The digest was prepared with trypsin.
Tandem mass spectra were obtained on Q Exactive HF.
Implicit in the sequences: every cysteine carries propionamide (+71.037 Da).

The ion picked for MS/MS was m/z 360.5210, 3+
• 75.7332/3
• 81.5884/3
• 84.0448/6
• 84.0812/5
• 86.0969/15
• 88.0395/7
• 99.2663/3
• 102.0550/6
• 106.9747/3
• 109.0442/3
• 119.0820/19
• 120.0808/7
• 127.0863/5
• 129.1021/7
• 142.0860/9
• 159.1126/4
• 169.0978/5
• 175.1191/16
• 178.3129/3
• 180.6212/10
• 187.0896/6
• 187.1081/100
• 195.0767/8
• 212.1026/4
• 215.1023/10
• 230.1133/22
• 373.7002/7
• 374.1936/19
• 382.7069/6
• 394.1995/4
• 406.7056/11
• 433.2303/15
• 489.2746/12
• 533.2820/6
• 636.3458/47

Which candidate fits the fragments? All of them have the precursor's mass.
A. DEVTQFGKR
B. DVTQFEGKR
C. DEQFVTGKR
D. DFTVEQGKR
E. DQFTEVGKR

It's B: DVTQFEGKR. Match counts for b and y ions: 2 for A, 7 for B, 2 for C, 2 for D and 2 for E.

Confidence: firm, 99%
Marked peaks: 175.1191 is y1; 180.6212 is y3++; 489.2746 is y4; 636.3458 is y5; 382.7069 is y6++; 433.2303 is y7++; 215.1023 is b2; 373.7002 is y6-H2O++; 374.1936 is y6-NH3++; 88.0395 is a1; 187.1081 is a2; 212.1026 is int(TQ-H2O); 230.1133 is int(TQ); 84.0448 is imm(E-H2O); 84.0812 is imm(K-NH3); 102.0550 is imm(E); 120.0808 is imm(F)